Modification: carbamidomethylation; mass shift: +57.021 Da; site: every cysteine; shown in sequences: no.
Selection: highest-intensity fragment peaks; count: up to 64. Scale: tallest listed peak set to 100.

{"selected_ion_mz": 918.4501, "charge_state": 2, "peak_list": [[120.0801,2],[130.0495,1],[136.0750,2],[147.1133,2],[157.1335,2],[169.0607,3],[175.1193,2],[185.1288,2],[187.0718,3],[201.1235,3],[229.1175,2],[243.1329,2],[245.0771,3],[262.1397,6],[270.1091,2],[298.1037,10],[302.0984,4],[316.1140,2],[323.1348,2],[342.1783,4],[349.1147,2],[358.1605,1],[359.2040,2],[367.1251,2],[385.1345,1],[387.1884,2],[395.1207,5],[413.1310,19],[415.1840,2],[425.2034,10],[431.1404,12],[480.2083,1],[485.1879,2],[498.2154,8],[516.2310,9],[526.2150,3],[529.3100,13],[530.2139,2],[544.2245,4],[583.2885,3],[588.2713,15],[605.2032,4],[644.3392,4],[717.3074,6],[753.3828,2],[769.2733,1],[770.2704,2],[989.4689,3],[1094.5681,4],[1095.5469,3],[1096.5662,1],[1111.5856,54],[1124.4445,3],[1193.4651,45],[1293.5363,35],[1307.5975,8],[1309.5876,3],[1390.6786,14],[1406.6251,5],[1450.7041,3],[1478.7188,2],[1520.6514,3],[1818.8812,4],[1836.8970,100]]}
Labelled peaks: 175.1193 y1, 359.2040 y3, 529.3100 y5, 644.3392 y6, 1111.5856 y10, 185.1288 b2, 1307.5975 b11, 342.1783 y3-NH3, 1094.5681 y10-NH3, 588.2713 b10-NH3++, 157.1335 a2, 583.2885 internal PVRDD, 120.0801 immonium F, 136.0750 immonium Y
Peptide matches: {"ALFDYDPVRDDGLPSR": 0.90}
PTMs: none
Chemical formula: C81H122N22O27
Bonds covered: 6 of 15
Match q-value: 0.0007
Source protein: Disks large 1 tumor suppressor protein isoform X1 (LOC113497791, A0A7E5VYW9)
Organism: Trichoplusia ni
Neutral mass: 1834.886 Da

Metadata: Organisms in this study: Spodoptera frugiperda and Trichoplusia ni. The sample: strain: High Five; material: cells; extract: tryptic peptides, high pH reversed-phase prefractionated; method: MaxQuant Andromeda peak list, HCD FTMS. Proteolysis: trypsin. These are deconvoluted peaks, so an ion of higher charge, the precursor included, can appear at its 1+ m/z.